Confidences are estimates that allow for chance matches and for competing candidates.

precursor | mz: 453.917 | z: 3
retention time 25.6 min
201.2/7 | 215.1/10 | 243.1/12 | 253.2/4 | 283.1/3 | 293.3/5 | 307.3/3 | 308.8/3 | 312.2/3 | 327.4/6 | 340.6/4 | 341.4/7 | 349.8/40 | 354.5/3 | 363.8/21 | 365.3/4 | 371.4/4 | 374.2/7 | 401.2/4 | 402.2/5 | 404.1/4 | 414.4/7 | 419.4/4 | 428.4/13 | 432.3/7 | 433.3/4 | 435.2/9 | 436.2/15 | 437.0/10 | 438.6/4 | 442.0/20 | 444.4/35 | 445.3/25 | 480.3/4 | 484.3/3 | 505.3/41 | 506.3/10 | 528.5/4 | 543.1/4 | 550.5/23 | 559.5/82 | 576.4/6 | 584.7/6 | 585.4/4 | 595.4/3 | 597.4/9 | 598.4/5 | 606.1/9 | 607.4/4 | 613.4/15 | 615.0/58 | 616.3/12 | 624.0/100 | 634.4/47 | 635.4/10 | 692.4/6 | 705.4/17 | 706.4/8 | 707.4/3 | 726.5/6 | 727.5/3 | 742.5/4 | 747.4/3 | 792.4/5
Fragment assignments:
a2	215.1
b2	243.1
b6++	363.8
b3	371.4
y6++	374.2
b7++	428.4
y4	505.3
y4 isotope	506.3
y9-H2O++	550.5
y9++	559.5
b5	613.4
y10-H2O++	615.0
y10++	624.0
y5	634.4
y5 isotope	635.4
b6	726.5
b6 isotope	727.5
y6	747.4
Best candidate: IEKELLETQEK [99%]
Modifications: none; Theoretical neutral mass: 1358.7293 Da; Matched intensity: 56%; Cleavages seen: 6 of 10; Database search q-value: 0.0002

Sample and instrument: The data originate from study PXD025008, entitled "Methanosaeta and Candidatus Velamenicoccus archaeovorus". Experimental condition: run type: fraction series; organism: Methanosaeta and Candidatus Velamenicoccus archaeovorus (enrichment culture); material: cells; medium: methanogenic medium with limonene as carbon source; extract: 10 000 S pellet (10kS cells); fraction: gel slice 01. Protease used: trypsin. Spectra from LTQ Orbitrap Velos, fragmentation method CID. Expect fragment mass errors of up to 0.5 m/z.